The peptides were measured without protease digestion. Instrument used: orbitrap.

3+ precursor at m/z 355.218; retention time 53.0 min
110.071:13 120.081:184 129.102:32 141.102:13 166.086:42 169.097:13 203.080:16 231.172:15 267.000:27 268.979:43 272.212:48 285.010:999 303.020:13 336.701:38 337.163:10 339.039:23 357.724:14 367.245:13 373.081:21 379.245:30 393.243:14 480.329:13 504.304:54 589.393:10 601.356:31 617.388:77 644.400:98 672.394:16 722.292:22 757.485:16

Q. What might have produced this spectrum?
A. LPLRHPALF (confident)

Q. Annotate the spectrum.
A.
120.081: F immonium
617.388: b5
166.086: y1
393.243: b7++
357.724: b6++
480.329: b4
110.071: H immonium
589.393: a5

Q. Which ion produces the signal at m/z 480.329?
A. m/z 480.329 is b4: the first 4 residues (LPLR), charge 1+.

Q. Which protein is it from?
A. Transitional endoplasmic reticulum ATPase (VCP, P55072), residues 222 to 230.

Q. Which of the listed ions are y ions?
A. y1.

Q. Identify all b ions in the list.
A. b4, b5, b6 and b7.